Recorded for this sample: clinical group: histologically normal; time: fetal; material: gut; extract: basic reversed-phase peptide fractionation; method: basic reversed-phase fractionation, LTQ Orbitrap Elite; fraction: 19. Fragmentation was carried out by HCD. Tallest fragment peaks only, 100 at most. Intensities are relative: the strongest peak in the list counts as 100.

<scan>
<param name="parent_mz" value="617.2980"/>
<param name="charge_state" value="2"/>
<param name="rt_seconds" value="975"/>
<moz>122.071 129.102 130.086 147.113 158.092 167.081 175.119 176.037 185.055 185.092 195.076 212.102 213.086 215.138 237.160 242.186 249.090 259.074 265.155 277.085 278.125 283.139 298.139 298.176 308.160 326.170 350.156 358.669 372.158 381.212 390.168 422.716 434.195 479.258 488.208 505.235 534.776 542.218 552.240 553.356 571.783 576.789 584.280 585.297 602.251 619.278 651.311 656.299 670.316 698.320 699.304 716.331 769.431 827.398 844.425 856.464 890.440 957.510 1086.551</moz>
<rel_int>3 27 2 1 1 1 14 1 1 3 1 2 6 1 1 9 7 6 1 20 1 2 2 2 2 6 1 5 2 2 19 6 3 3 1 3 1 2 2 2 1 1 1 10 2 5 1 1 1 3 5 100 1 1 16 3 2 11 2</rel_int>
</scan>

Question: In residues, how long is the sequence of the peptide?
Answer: Residues: 11.

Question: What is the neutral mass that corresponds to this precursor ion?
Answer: With 1.00728 as the proton mass, (m/z − 1.00728) × 2 = 1232.581 Da.

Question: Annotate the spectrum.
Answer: 716.331 (y7) | 277.085 (b2) | 390.168 (b3) | 844.425 (y8) | 175.119 (y1) | 957.510 (y9) | 585.297 (p-CH4SO^2+) | 242.186 (LK internal) | 249.090 (a2) | 326.170 (b3-CH4SO) | 422.716 (y8^2+) | 259.074 (b2-H2O) | 213.086 (b2-CH4SO) | 699.304 (y7-NH3) | 358.669 (y7^2+) | 619.278 (y6) | 479.258 (y9^2+) | 505.235 (y5) | 698.320 (y7-H2O) | 434.195 (y4) | 308.160 (b5^2+) | 1086.551 (y10) | 283.139 (PNA internal) | 372.158 (b3-H2O) | 602.251 (y6-NH3) | 212.102 (PN internal) | 542.218 (PNAGSD internal) | 350.156 (y7-NH3^2+) | 158.092 (y1-NH3) | 827.398 (y8-NH3) | 488.208 (y5-NH3) | 534.776 (y10-H2O^2+)

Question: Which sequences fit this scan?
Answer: M(+15.99)ELKPNAGSDR
Confidence: confident
Runners-up: nothing close

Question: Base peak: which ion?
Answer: The peak at m/z 716.331 belongs to y7, i.e. the last 7 residues (PNAGSDR), charge 1+.

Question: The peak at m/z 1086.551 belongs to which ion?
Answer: That's y10 at m/z 1086.551, in other words the last 10 residues (ELKPNAGSDR), charge 1+.